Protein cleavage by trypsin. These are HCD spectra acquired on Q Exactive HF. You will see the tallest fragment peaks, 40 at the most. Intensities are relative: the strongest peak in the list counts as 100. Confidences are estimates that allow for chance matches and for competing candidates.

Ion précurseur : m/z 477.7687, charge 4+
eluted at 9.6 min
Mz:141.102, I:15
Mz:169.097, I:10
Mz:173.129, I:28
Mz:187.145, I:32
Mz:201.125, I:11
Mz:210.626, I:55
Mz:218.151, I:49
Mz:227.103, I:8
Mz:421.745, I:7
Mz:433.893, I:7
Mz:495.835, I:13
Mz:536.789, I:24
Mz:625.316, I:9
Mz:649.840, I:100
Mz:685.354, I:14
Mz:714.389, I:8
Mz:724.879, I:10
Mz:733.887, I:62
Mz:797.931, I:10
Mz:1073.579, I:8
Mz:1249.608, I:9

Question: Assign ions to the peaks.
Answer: 218.15 -> y2 +AK | 714.39 -> y6 | 421.75 -> y7²⁺ +K | 536.79 -> y9²⁺ +TE | 649.84 -> y11²⁺ +PE | 685.35 -> y12²⁺ +A | 733.89 -> y13²⁺ +P | 797.93 -> y14²⁺ +K | 201.13 -> b2 +VT | 724.88 -> y13-H2O²⁺ | 173.13 -> a2 | 141.10 -> internal PA-CO | 169.10 -> internal PA | 227.10 -> internal PE

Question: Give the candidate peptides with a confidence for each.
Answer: {"VTIKPAPETEKRPQDAK": "99%"}